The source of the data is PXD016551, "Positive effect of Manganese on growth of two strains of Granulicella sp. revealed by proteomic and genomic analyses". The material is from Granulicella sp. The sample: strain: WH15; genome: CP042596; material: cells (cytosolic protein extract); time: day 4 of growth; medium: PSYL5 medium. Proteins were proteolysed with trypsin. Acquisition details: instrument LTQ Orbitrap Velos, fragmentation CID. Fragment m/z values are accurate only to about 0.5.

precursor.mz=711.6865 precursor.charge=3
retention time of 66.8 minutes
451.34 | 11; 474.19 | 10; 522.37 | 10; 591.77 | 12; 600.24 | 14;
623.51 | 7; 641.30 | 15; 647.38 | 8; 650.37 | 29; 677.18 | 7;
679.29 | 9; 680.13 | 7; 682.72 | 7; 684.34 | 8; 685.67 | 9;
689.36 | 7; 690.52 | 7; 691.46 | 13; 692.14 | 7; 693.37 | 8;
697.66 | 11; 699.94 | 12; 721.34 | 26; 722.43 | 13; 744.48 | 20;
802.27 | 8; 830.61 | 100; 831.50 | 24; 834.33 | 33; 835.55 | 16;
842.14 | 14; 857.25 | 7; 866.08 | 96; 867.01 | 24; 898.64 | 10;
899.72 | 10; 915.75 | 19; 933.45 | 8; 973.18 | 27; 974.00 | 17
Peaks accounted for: 451.34: y3; 522.37: y4; 721.34: y6; 834.33: y7; 933.45: y8; 802.27: y15²⁺; 830.61: y16²⁺; 866.08: y17²⁺; 915.75: y18²⁺; 973.18: y19²⁺; 474.19: b5; 842.14: b18²⁺; 898.64: b19²⁺; 591.77: b13-H2O²⁺; 641.30: b14-H2O²⁺; 650.37: y5 or b14²⁺; 722.43: y6 iso1
Candidate: TSDVAGDGTTTATVLAQAIYR with a sodium ion in place of a proton (+21.982 Da) (unlocalised)
ID confidence: fairly confident
Measured neutral mass: 2132.038 Da